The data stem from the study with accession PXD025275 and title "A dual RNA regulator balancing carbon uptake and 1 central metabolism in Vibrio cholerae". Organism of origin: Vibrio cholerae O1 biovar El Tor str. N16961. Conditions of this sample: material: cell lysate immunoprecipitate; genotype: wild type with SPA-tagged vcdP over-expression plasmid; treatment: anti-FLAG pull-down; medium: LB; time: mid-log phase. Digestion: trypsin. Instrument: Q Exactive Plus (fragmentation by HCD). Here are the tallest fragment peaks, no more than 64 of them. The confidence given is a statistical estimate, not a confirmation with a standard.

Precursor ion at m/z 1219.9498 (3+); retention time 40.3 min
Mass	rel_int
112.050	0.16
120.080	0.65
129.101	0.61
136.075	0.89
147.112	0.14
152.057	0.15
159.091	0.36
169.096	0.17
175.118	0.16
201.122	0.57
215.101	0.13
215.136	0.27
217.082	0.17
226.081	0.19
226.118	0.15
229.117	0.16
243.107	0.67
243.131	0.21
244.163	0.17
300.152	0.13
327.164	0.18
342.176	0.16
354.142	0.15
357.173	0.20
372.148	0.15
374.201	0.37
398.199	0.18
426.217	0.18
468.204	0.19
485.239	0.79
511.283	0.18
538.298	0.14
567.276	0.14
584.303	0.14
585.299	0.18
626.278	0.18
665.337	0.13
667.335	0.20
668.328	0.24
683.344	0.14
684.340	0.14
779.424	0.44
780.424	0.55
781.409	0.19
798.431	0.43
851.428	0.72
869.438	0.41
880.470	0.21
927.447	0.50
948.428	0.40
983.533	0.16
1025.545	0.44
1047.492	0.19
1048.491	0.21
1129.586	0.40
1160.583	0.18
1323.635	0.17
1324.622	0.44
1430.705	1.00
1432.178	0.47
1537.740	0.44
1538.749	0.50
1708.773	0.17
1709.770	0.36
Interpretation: LENQVTLPQTAITYTLYGDNVYIVSEENGEKR (0.90)
PTMs: none | Molecular formula: C161H253N41O56 | Calculated monoisotopic mass: 3656.8210 Da | Explained intensity: 46% | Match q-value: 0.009 | Protein match: Uncharacterized protein (VC_0165, Q9KVI1) | Taxon: Vibrio cholerae | Residues the ladder does not order: L1-E2, T6-L7, P8-Y17, G18-V21, S25-K31
Peak identities: 136.075 (Y immonium), 175.118 (y1), 215.136 (a2), 243.131 (b2), 327.164 (int. PQT), 342.176 (int. NQV), 357.173 (b3), 372.148 (int. ENQ), 398.199 (int. PQTA), 468.204 (b4-NH3), 485.239 (b4), 511.283 (int. PQTAI), 567.276 (b5-NH3), 584.303 (b5), 585.299 (y5-H2O), 667.335 (b6-H2O), 668.328 (b6-NH3), 780.424 (b7-H2O), 781.409 (b7-NH3), 798.431 (b7), 927.447 (y16-H2O(2+)), 948.428 (y8), 1047.492 (y9), 1048.491 (y9+i), 1160.583 (y10), 1323.635 (y11), 1430.705 (y25(2+)), 1537.740 (y27(2+)), 1708.773 (y15)